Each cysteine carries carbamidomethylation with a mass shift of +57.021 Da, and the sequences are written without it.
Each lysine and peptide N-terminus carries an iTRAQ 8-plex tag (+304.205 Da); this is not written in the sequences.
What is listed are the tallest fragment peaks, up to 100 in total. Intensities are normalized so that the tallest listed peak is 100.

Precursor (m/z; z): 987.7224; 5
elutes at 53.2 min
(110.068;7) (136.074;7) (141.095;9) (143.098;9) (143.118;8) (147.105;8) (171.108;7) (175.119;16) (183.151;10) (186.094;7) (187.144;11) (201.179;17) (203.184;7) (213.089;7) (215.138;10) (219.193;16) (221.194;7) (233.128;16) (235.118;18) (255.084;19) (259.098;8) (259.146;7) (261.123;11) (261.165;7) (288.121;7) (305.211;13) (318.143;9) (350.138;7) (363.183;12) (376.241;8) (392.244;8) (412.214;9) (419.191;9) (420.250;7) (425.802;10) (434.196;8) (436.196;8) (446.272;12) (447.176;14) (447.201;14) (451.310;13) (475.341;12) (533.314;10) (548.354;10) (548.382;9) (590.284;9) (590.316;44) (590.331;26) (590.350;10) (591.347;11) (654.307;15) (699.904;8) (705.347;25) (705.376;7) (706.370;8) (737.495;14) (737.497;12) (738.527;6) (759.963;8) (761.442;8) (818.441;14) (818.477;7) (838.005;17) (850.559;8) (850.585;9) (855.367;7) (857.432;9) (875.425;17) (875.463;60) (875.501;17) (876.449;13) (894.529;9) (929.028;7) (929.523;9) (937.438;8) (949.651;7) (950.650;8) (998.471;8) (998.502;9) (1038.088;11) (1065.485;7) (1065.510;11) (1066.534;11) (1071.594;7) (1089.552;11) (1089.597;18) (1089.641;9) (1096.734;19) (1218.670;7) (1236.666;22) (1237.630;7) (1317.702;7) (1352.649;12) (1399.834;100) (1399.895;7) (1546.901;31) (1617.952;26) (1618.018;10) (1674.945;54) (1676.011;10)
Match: KIVFTSDFAGISAEPISNPHQYQPYGEIFTIGLDGSGLTR
Chance of being right: 90%
Modified residues: only the fixed ones; Formula: C211[13C]14H345N55[15N]2O67; Error: +0.1 ppm; Matched intensity: 50%; Protein: Dipeptidylpeptidase IV N-terminal domain-containing protein (Ahy_A08g038268, A0A445BT13); Taxon: Arachis hypogaea
Annotation:
y1 175.12
y4 446.27
y5 533.31
y6 590.33
y7 705.35
y8 818.44
y9 875.46
y11 1089.60
y12 1236.67
b2 850.59
b2^2 425.80
b3 949.65
b3^2 475.34
b4 1096.73
b7 1399.83
b8 1546.90
b9 1617.95
b10 1674.95
b11^2 894.53
b14^2 1038.09
y9-H2O 857.43
y11-H2O 1071.59
y12-H2O 1218.67
b12-H2O^2 929.03
b12-NH3^2 929.52
TI-CO internal 187.14
TI internal 215.14
PY-CO internal 233.13
PH internal 235.12
PY internal 261.12
SAE internal 288.12
PYG internal 318.14
SDF internal 350.14
SNPH internal 436.20
immonium Y 136.07
whole tag 305.21
b3+i 950.65

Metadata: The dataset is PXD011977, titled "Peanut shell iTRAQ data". The analysed material came from Arachis hypogaea. The sample: run type: fraction series; material: shell; extract: high-pH reversed-phase peptide fraction; itraq channels: mixed treatment conditions. The protease here was trypsin. The instrument used was TripleTOF 5600.